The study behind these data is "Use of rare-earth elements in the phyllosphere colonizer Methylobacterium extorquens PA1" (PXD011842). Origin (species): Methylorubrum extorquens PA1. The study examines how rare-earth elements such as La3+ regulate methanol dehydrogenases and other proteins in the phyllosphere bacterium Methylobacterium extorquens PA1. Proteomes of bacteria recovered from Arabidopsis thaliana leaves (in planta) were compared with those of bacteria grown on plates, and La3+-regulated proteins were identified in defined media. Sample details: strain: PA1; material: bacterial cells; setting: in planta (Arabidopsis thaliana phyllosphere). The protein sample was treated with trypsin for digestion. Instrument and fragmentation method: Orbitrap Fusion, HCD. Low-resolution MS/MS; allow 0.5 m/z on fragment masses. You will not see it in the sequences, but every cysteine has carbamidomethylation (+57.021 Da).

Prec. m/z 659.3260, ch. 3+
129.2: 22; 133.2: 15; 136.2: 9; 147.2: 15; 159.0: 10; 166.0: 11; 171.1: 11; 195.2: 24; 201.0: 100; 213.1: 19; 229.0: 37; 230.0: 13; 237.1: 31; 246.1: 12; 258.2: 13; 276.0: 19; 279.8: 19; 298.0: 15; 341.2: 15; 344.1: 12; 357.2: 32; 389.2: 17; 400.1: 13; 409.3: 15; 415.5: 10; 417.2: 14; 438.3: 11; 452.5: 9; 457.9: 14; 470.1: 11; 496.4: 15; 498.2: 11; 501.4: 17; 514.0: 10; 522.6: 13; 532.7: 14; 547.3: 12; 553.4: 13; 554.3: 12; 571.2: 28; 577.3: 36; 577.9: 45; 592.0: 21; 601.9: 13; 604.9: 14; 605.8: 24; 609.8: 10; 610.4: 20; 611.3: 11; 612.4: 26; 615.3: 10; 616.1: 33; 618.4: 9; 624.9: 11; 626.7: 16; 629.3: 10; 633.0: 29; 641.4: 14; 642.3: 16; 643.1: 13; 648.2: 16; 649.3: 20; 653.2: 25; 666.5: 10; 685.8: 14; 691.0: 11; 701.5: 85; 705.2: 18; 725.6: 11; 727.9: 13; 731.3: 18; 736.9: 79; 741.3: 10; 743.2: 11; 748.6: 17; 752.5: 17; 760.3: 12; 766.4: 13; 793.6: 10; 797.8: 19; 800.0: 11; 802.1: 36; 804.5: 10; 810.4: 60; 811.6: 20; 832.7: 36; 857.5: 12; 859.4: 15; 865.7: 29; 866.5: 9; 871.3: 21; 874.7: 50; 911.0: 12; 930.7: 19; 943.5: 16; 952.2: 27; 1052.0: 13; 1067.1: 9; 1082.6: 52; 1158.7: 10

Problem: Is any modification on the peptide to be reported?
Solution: No modification to report.

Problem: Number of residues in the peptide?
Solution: Peptide length = 18 residues.

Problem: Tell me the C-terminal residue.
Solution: Lysine, i.e. K.

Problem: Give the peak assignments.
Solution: 147.2 = y1; 341.2 = y3; 752.5 = y7; 498.2 = y9(2+); 1158.7 = y10; 629.3 = y11(2+); 701.5 = y13(2+); 736.9 = y14(2+); 810.4 = y15(2+); 874.7 = y16(2+); 229.0 = b2; 357.2 = b3; 201.0 = a2; 136.2 = imm Y

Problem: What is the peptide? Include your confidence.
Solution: DIQFASGVYSRPAQDGHK
Reliability: 0.99

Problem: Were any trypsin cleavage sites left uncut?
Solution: There are none.

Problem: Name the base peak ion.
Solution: The ion a2 accounts for m/z 201.0: the first 2 residues (DI), charge 1+, minus CO.